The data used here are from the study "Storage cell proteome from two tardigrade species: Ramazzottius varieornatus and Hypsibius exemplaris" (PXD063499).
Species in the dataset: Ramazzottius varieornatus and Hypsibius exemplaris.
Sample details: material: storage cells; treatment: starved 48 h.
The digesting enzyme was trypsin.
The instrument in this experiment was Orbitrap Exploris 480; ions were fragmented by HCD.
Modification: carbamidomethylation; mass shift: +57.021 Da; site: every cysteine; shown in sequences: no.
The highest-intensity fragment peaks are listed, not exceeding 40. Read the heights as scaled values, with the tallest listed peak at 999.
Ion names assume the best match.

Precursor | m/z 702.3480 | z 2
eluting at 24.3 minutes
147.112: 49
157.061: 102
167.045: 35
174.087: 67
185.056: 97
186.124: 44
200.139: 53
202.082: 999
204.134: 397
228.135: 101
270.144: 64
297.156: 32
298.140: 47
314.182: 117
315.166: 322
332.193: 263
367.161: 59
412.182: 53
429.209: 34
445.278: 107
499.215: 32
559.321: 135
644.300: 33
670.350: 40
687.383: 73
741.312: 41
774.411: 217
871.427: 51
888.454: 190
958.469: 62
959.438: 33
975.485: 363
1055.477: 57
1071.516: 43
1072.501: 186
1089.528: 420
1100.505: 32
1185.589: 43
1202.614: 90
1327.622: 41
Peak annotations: y1 147.112, a2 174.087, b2-NH3 185.056, y2-H2O 186.124, int. NL-CO 200.139, b2 202.082, y2 204.134, int. NL 228.135, b3-H2O 297.156, b3-NH3 298.140, y3-H2O 314.182, b3 315.166, y3 332.193, b4-NH3 412.182, b4 429.209, y4 445.278, b5-NH3 499.215, y5 559.321, y6-NH3 670.350, y6 687.383, y7 774.411, y8-NH3 871.427, y8 888.454, y9 975.485, b10-NH3 1055.477, y10-H2O 1071.516, b10 1072.501, y10 1089.528, y11-NH3 1185.589, y11 1202.614
Sequence: SNLNSNSQNIQGK [near certain]
Chemical formula: C55H94N20O23
Calculated mass: 1402.6801 Da
Mass error: +1.0 ppm
Explained intensity: 90%
Bond coverage: 11 of 12
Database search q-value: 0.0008
From protein: SEA domain-containing protein (RvY_16129-2, A0A1D1VXD7)
Precursor neutral mass: 1402.681 Da
Peptide ends: one end was not made by the enzyme
Order taken from the database: S1-N2